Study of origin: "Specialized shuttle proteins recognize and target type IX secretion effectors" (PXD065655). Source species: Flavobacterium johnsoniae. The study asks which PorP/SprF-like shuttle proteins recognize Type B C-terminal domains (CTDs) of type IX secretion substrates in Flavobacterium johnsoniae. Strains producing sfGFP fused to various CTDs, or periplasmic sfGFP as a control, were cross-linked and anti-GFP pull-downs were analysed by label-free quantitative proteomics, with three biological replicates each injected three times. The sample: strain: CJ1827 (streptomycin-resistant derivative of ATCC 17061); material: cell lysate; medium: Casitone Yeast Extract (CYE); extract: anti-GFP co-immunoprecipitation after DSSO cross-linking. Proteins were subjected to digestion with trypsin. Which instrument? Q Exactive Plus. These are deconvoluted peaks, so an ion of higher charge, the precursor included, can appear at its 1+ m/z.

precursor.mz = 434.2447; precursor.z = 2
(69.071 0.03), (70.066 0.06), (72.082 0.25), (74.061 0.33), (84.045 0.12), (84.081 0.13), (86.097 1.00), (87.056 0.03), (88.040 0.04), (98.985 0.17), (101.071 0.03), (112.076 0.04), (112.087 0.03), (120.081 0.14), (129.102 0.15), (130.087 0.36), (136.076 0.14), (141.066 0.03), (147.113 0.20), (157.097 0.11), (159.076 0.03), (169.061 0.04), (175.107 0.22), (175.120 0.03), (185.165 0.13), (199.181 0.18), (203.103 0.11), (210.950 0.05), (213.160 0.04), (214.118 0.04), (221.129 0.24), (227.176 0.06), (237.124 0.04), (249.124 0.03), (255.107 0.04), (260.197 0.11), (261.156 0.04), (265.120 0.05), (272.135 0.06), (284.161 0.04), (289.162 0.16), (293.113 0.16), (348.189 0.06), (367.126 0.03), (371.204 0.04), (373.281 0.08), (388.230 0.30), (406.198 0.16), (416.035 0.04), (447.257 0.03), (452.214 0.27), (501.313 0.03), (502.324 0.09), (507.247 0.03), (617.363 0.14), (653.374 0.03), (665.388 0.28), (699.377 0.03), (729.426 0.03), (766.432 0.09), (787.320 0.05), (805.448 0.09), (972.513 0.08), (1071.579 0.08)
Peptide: TTYELIK
Confidence: 0.99
PTMs: none
Formula: C40H66N8O13
Calculated monoisotopic mass: 866.4749 Da
Precursor mass error: -0.1 ppm
Backbone bonds with an ion: 6 of 6
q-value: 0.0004
Species: Flavobacterium johnsoniae
Assignments: y1 at 147.113, y2 at 260.197, y3 at 373.281, y4 at 502.324, y5 at 665.388, y6 at 766.432, b2 at 203.103, y1-H2O at 129.102, y1-NH3 at 130.087, a1 at 74.061, a2 at 175.107, internal-LI-CO at 199.181, internal-LI at 227.176, internal-TY-CO at 237.124, internal-TY at 265.120, internal-YE at 293.113, internal-YEL at 406.198, internal-TYEL at 507.247, immonium E-H2O at 84.045, immonium K-NH3 at 84.081, immonium L/I at 86.097, immonium Y at 136.076